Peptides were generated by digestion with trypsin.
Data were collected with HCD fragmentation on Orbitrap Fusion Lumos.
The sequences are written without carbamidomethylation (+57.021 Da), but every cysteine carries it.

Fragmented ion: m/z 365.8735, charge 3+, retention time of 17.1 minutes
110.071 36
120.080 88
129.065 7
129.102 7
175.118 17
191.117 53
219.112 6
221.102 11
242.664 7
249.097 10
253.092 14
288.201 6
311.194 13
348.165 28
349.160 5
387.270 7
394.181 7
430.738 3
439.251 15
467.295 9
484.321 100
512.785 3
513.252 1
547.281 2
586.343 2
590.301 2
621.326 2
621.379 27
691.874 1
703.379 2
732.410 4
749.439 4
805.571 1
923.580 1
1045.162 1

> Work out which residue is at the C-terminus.
Arginine, R.

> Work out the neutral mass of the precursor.
Mass (neutral) 1094.599 Da, computed as (m/z − 1.00728) × 3.

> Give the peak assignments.
175.118 y1 +R; 288.201 y2 +I; 387.270 y3 +V; 484.321 y4 +P; 242.664 y4^2; 621.379 y5 +H; 311.194 y5^2; 749.439 y6 +Q; 439.251 y8^2 +GA; 512.785 y9^2 +F; 219.112 b2 +AF; 467.295 y4-17; 732.410 y6-17; 430.738 y8-17^2; 191.117 a2; 129.065 internal GA; 394.181 internal GAQH; 110.071 immonium H; 120.080 immonium F

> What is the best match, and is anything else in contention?
AFGAQHPVIR (confident)

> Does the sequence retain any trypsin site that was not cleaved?
The peptide contains none.

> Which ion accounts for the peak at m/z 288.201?
Identity of m/z 288.201: y2 - the last 2 residues (IR), charge 1+.

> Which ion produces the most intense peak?
Peak m/z 484.321 -> y4: the last 4 residues (PVIR), charge 1+.

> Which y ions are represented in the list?
y1, y2, y3, y4, y5, y6, y8 and y9.